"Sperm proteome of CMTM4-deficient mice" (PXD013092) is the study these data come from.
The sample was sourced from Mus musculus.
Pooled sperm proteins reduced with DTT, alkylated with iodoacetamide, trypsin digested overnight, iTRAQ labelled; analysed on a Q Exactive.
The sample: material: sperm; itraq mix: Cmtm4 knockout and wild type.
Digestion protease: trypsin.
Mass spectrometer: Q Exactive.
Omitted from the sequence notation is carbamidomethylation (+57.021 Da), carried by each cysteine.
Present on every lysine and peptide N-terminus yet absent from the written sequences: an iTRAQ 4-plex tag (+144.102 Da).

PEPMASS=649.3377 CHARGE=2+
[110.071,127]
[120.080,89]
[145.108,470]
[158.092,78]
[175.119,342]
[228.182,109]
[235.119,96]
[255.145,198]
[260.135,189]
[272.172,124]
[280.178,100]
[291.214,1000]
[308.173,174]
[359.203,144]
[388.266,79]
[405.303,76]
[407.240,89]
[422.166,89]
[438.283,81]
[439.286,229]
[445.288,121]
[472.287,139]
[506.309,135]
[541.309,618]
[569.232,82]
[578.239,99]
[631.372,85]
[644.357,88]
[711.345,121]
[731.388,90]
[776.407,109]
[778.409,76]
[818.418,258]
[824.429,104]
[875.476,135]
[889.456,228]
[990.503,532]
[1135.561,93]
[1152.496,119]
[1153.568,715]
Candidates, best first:
* YTASSGLMAPR - 99%
Mods: only the fixed ones
Formula: C53[13C]3H92N15[15N]O17S
Calculated mass: 1296.6618 Da
Explained intensity: 37%
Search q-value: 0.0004
Source protein: V-type proton ATPase subunit S1 (Atp6ap1, Q9R1Q9)
Organism: Mus musculus
Measured neutral mass: 1296.661 Da
Cleavage: one end was not made by the enzyme
Fragment assignments:
[110.071,127] ?
[120.080,89] ?
[145.108,470] tag ion
[158.092,78] y1-NH3
[175.119,342] y1
[228.182,109] ?
[235.119,96] ?
[255.145,198] y2-NH3
[260.135,189] ?
[272.172,124] y2
[280.178,100] a1
[291.214,1000] ?
[308.173,174] b1
[359.203,144] ?
[388.266,79] ?
[405.303,76] ?
[407.240,89] ?
[422.166,89] ?
[438.283,81] ?
[439.286,229] ?
[445.288,121] ?
[472.287,139] ?
[506.309,135] ?
[541.309,618] ?
[569.232,82] ?
[578.239,99] ?
[631.372,85] ?
[644.357,88] y6
[711.345,121] b6
[731.388,90] y7
[776.407,109] ?
[778.409,76] ?
[818.418,258] y8
[824.429,104] b7
[875.476,135] ?
[889.456,228] y9
[990.503,532] y10
[1135.561,93] ?
[1152.496,119] ?
[1153.568,715] ?